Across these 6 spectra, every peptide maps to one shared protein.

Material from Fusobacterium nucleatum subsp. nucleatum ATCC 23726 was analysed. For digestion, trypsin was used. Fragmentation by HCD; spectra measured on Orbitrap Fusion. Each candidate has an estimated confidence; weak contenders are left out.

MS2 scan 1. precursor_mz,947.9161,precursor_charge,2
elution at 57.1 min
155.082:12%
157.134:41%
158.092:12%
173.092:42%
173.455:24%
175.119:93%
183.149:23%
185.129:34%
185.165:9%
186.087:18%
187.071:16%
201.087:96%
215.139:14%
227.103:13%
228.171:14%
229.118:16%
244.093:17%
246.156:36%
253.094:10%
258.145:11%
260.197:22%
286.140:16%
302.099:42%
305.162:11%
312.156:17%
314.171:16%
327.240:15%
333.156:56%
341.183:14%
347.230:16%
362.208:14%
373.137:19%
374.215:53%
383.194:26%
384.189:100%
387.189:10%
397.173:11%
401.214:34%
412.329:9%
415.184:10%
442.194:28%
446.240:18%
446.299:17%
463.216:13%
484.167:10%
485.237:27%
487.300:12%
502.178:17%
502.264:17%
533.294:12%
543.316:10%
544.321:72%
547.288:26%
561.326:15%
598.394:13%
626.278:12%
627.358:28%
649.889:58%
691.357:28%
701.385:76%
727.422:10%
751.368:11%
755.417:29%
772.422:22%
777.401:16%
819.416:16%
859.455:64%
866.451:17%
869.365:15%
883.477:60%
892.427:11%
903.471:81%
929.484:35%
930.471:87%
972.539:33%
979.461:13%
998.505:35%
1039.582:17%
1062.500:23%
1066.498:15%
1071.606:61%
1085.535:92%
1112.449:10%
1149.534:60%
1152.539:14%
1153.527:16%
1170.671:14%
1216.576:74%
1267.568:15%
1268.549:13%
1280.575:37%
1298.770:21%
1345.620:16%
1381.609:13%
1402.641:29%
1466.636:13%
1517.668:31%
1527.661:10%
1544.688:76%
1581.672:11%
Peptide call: AEIDGEMSDQQM(ox)GLQAR
Reliability: confident, 99%
Peaks accounted for: 158.09 = y1-NH3 | 173.09 = a2 | 175.12 = y1 | 201.09 = b2 | 246.16 = y2 | 286.14 = internal-IDG | 302.10 = internal-DGE | 314.17 = b3 | 374.22 = y3 | 415.18 = internal-EIDG | 487.30 = y4 | 544.32 = y5 | 627.36 = y6-CH4SO | 691.36 = y6 | 755.42 = y7-CH4SO | 819.42 = y7 | 883.48 = y8-CH4SO | 998.51 = y9-CH4SO | 1062.50 = y9 | 1085.54 = y10-CH4SO | 1149.53 = y10 | 1216.58 = y11-CH4SO | 1280.58 = y11 | 1345.62 = y12-CH4SO | 1402.64 = y13-CH4SO | 1466.64 = y13 | 1517.67 = y14-CH4SO | 1581.67 = y14

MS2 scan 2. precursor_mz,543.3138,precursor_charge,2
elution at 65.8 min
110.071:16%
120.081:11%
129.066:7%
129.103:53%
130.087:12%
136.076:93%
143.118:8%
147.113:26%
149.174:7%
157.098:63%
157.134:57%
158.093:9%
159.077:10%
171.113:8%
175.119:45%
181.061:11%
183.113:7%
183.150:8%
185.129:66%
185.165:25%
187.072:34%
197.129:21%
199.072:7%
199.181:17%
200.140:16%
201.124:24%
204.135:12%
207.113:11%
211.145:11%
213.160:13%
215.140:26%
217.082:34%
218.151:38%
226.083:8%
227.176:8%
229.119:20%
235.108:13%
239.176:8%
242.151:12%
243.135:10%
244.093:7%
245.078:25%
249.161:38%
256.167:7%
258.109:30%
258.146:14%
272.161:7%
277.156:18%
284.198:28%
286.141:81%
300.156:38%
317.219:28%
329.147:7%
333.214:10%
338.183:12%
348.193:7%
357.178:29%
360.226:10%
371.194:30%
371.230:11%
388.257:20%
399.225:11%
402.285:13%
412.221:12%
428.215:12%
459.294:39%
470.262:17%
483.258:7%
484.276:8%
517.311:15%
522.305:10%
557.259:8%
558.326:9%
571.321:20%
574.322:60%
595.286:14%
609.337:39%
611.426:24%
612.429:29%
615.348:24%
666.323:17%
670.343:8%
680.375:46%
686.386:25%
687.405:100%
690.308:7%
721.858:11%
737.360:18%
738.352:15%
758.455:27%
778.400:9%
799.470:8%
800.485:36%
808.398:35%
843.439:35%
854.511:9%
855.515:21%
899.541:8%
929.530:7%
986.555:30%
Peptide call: VGEIIDAAVAK
Reliability: confident, 99%
Peaks accounted for: 129.10 = a2 | 130.09 = y1-NH3 | 147.11 = y1 | 157.10 = b2 | 200.14 = y2-H2O | 201.12 = y2-NH3 | 218.15 = y2 | 242.15 = internal-AAV | 258.11 = internal-DAA | 258.15 = a3 | 286.14 = b3 | 300.16 = internal-GEI | 317.22 = y3 | 357.18 = internal-DAAV | 371.19 = internal-IDAA | 371.23 = y4-NH3 | 388.26 = y4 | 399.23 = b4 | 459.29 = y5 | 574.32 = y6 | 687.41 = y7 | 800.49 = y8 | 929.53 = y9 | 986.56 = y10
Likely also present: AIVIAGPTGVGK [z=2] - 185.13 = b2 | 204.14 = y2 | 284.20 = b3 | 360.23 = y4 | 558.33 = y6 | 615.35 = y7 | 686.39 = y8 | 799.47 = y9

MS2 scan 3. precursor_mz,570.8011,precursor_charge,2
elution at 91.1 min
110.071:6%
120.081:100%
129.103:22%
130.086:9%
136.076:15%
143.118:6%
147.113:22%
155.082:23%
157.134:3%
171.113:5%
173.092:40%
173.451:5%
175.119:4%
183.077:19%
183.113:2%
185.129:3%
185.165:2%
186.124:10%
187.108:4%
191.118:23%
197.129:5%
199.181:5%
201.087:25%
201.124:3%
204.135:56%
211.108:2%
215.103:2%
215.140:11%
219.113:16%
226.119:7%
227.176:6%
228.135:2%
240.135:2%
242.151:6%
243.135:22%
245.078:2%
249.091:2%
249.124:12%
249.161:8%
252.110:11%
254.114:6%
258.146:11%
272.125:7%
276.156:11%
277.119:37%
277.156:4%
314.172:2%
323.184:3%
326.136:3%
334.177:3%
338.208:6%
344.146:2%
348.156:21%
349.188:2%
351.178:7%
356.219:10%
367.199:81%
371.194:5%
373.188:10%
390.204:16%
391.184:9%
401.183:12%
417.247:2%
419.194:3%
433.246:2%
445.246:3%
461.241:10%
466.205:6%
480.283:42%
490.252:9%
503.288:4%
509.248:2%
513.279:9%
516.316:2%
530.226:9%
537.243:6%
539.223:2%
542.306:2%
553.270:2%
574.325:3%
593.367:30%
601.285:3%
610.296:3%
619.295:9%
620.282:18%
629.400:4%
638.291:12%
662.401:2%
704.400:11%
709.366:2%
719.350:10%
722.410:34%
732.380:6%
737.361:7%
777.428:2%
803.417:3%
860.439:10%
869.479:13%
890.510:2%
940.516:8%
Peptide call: EAAFEILYGK
Reliability: confident, 99%
Peaks accounted for: 120.08 = imm. F | 129.10 = y1-H2O | 130.09 = y1-NH3 | 136.08 = imm. Y | 147.11 = y1 | 173.09 = a2 | 183.08 = b2-H2O | 186.12 = y2-H2O | 187.11 = y2-NH3 | 191.12 = internal-AF-CO | 199.18 = internal-IL-CO | 201.09 = b2 | 204.14 = y2 | 215.14 = internal-EI-CO | 219.11 = internal-AF | 227.18 = internal-IL | 243.14 = internal-EI | 249.12 = internal-FE-CO | 249.16 = internal-LY-CO | 254.11 = b3-H2O | 272.13 = b3 | 277.12 = internal-FE | 277.16 = internal-LY | 334.18 = internal-LYG | 338.21 = internal-EIL-H2O | 348.16 = internal-AFE | 349.19 = y3-H2O | 356.22 = internal-EIL | 367.20 = y3 | 390.20 = internal-FEI | 401.18 = b4-H2O | 419.19 = b4 | 461.24 = internal-AFEI | 480.28 = y4 | 503.29 = internal-FEIL | 530.23 = b5-H2O | 593.37 = y5 | 704.40 = y6-H2O | 722.41 = y6 | 869.48 = y7 | 940.52 = y8

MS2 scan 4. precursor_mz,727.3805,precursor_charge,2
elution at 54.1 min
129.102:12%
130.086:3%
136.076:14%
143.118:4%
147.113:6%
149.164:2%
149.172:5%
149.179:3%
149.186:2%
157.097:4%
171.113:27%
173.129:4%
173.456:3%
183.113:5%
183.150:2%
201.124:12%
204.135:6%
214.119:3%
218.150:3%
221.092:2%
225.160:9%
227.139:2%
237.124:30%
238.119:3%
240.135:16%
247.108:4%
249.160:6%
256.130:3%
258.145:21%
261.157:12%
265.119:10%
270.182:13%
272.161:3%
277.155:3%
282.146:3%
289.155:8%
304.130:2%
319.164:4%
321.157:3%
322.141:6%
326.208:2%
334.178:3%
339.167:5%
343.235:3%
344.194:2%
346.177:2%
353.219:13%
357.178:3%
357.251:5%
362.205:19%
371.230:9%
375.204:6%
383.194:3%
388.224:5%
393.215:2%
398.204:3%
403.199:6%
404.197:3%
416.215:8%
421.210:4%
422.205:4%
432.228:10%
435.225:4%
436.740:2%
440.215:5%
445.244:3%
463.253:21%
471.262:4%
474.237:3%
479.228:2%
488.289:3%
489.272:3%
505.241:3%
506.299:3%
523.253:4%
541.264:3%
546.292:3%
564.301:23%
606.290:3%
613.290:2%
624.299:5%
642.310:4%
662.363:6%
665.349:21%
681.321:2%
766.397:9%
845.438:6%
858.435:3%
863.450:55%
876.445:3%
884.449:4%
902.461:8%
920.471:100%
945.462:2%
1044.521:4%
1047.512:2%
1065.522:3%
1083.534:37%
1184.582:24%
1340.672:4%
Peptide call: IGVTYGPTTTTTGGK
Reliability: confident, 99%
Peaks accounted for: 129.10 = y1-H2O | 130.09 = y1-NH3 | 136.08 = imm. Y | 143.12 = a2 | 147.11 = y1 | 157.10 = internal-GV | 171.11 = b2 | 173.13 = internal-VT-CO | 183.11 = internal-VT-H2O | 201.12 = internal-VT | 204.14 = y2 | 221.09 = internal-YG | 237.12 = internal-TY-CO | 238.12 = internal-GPT-H2O | 240.14 = internal-GVT-H2O | 247.11 = internal-TY-H2O | 256.13 = internal-GPT | 258.15 = internal-GVT | 261.16 = y3 | 265.12 = internal-TY | 270.18 = b3 | 304.13 = internal-TYG-H2O | 322.14 = internal-TYG | 343.24 = a4 | 344.19 = y4-H2O | 353.22 = b4-H2O | 357.18 = internal-GPTT | 362.21 = y4 | 371.23 = b4 | 421.21 = internal-GVTY | 432.23 = y9^2 | 445.24 = y5-H2O | 463.25 = y5 | 546.29 = y6-H2O | 564.30 = y6 | 665.35 = y7 | 766.40 = y8 | 845.44 = y9-H2O | 863.45 = y9 | 902.46 = y10-H2O | 920.47 = y10 | 1065.52 = y11-H2O | 1083.53 = y11 | 1184.58 = y12 | 1340.67 = y14

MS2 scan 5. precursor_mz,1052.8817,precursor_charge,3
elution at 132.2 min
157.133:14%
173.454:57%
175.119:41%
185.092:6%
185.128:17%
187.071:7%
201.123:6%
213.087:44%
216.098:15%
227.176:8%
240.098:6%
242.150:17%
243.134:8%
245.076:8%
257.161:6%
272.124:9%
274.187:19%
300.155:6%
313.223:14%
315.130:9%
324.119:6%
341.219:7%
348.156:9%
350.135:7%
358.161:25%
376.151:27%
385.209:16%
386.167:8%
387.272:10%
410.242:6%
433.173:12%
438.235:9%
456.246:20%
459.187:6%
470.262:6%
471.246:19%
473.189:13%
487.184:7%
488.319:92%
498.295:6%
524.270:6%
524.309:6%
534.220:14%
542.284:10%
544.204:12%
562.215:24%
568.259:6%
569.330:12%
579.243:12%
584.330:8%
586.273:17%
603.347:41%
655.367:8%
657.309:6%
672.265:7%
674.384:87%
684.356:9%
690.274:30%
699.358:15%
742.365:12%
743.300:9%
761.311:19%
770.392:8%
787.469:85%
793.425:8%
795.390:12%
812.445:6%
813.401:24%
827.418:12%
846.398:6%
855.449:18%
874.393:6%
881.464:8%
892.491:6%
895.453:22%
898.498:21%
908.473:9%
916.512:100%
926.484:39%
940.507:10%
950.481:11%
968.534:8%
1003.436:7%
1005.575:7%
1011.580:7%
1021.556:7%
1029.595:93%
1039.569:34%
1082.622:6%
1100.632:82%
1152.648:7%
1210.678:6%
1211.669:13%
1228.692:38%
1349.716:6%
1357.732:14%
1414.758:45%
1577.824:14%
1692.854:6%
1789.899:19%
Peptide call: ALGVDIDELLISQPDYGEQALEIADTLVR
Reliability: confident, 99%
Peaks accounted for: 157.13 = a2 | 175.12 = y1 | 185.09 = internal-PD-CO | 185.13 = b2 | 187.07 = internal-GE | 201.12 = internal-IS | 213.09 = internal-PD | 216.10 = internal-SQ | 227.18 = internal-LL | 242.15 = b3 | 243.13 = internal-EL | 245.08 = internal-DE | 257.16 = y2-NH3 | 272.12 = internal-GVD | 274.19 = y2 | 300.16 = internal-IAD | 313.22 = a4 | 315.13 = internal-GEQ | 341.22 = b4 | 350.14 = internal-YGE | 358.16 = internal-IDE | 376.15 = internal-PDY | 385.21 = internal-LGVD | 386.17 = internal-GEQA | 387.27 = y3 | 433.17 = internal-PDYG | 438.24 = b5-H2O | 456.25 = b5 | 471.25 = internal-IDEL | 473.19 = internal-DIDE | 488.32 = y4 | 562.22 = internal-PDYGE | 569.33 = b6 | 603.35 = y5 | 674.38 = y6 | 684.36 = b7 | 690.27 = internal-PDYGEQ | 787.47 = y7 | 795.39 = b8-H2O | 813.40 = b8 | 895.45 = y16^2 | 898.50 = y8-H2O | 908.47 = b9-H2O | 916.51 = y8 | 926.48 = b9 | 950.48 = y17-H2O^2 | 1011.58 = y9-H2O | 1021.56 = b10-H2O | 1029.60 = y9 | 1039.57 = b10 | 1082.62 = y10-H2O | 1100.63 = y10 | 1152.65 = b11 | 1210.68 = y11-H2O | 1211.67 = y11-NH3 | 1228.69 = y11 | 1357.73 = y12 | 1414.76 = y13 | 1577.82 = y14 | 1692.85 = y15 | 1789.90 = y16

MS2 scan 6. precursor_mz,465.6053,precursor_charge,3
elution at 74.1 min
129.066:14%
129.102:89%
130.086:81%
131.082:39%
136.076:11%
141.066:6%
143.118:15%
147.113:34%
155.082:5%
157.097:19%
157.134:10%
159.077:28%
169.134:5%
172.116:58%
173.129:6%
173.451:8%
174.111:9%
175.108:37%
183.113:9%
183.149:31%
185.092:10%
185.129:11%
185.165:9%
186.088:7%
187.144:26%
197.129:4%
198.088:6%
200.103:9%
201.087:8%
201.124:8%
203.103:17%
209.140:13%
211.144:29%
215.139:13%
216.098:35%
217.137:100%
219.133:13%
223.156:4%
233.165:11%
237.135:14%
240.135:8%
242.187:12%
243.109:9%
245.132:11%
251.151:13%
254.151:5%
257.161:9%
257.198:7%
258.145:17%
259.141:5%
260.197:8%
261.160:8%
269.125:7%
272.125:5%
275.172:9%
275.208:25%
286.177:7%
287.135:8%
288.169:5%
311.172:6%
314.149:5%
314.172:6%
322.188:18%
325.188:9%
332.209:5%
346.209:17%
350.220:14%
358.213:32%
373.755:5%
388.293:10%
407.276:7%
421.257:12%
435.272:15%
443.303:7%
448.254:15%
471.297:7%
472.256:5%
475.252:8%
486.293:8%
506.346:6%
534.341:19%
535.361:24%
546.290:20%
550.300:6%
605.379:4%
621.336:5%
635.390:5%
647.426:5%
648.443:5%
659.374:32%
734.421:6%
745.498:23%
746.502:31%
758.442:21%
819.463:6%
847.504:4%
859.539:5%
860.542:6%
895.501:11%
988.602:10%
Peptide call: TTLALHVIAEAQK
Reliability: confident, 99%
Peaks accounted for: 129.10 = y1-H2O | 130.09 = y1-NH3 | 147.11 = y1 | 175.11 = a2 | 185.09 = b2-H2O | 203.10 = b2 | 257.16 = y2-H2O | 258.15 = y2-NH3 | 272.13 = internal-AEA | 275.17 = y2 | 286.18 = internal-TLA | 314.17 = internal-IAE | 322.19 = internal-ALH | 346.21 = y3 | 350.22 = internal-LHV | 421.26 = internal-ALHV | 435.27 = internal-LALH | 448.25 = y8^2 | 475.25 = y4 | 546.29 = y5 | 659.37 = y6 | 758.44 = y7 | 895.50 = y8

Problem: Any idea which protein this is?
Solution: Protein RecA (recA, Q8RFY0).

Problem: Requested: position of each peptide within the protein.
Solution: TTLALHVIAEAQK (87-99), ALGVDIDELLISQPDYGEQALEIADTLVR (120-148), AEIDGEMSDQQMGLQAR (167-183), IGVTYGPTTTTTGGK (213-227), EAAFEILYGK (271-280), VGEIIDAAVAK (285-295).

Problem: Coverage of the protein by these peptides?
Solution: Coverage 25% (95/378 residues).